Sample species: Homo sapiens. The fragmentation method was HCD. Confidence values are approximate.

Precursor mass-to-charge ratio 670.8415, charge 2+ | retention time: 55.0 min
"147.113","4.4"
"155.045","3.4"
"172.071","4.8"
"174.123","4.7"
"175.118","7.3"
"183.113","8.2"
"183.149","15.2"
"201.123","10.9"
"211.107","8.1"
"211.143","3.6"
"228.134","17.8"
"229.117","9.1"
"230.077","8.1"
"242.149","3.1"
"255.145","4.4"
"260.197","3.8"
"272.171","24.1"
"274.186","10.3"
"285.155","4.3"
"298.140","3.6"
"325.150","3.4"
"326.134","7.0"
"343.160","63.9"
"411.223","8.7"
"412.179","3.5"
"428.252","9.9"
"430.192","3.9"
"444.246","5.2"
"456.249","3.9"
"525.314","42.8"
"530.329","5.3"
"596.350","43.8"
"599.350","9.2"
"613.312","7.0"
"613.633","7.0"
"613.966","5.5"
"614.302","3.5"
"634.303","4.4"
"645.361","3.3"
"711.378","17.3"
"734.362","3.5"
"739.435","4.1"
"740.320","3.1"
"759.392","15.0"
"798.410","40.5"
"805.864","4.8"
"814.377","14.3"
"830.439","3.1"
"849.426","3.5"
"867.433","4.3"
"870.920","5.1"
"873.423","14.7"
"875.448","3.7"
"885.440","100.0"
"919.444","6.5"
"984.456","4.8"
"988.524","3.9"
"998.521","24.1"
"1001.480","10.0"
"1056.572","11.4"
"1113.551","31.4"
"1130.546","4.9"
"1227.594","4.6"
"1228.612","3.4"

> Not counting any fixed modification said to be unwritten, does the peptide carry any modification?
Nope.

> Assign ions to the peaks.
y1 +R 175.12
y2 +P 272.17
y5 +PGV 525.31
y6 +A 596.35
y7 +D 711.38
y8 +S 798.41
y9 +S 885.44
y10 +L 998.52
y11 +D 1113.55
y12 +N 1227.59
y12++ 614.30
b2 +LN 228.13
b3 +D 343.16
b4 +L 456.25
y2-NH3 255.15
y9-H2O 867.43
b2-NH3 211.11
b3-H2O 325.15
b3-NH3 326.13
a4 428.25
int LS-H2O 183.11
int LS 201.12
int DL 229.12
int ND 230.08
int NDLS 430.19

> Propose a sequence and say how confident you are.
LNDLSSDAPGVPR, firm

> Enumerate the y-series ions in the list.
y1, y2, y5, y6, y7, y8, y9, y10, y11 and y12.